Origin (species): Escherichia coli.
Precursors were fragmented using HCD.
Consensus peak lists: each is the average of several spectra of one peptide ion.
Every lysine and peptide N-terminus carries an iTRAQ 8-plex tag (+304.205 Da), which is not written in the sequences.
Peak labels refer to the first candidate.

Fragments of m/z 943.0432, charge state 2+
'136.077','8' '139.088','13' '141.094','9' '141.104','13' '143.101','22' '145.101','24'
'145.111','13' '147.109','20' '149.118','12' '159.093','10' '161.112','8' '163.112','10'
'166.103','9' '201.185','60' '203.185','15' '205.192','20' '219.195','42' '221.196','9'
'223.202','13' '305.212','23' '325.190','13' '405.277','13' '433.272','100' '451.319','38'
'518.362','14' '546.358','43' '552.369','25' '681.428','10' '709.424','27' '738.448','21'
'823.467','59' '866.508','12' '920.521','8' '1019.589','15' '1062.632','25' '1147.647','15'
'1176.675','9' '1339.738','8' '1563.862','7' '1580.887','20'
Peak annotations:
ion	m/z
y(1) +K	451.32
y(2) +T	552.37
y(3) +W	738.45
y(4) +Q	866.51
y(6) +PV	1062.63
y(7) +N	1176.68
y(8) +Y	1339.74
b(1) +Q	433.27
b(2) +L	546.36
b(3) +Y	709.42
b(4) +N	823.47
b(5) +P	920.52
b(6) +V	1019.59
b(7) +Q	1147.65
a(1)	405.28
a(2)	518.36
a(3)	681.43
int PVQ	325.19
Y immonium	136.08
W immonium	159.09
tag ion	305.21
Suggested sequence: QLYNPVQWTK
Conf.: 0.99
Modifications: only the fixed ones
Chemical formula: C74[13C]14H137N21[15N]2O22
Monoisotopic mass: 1884.0719 Da
Cleavages seen: 9 of 9
From protein: Malonyl CoA-acyl carrier protein transacylase (fabD, P0AAI9)
Order taken from the database: none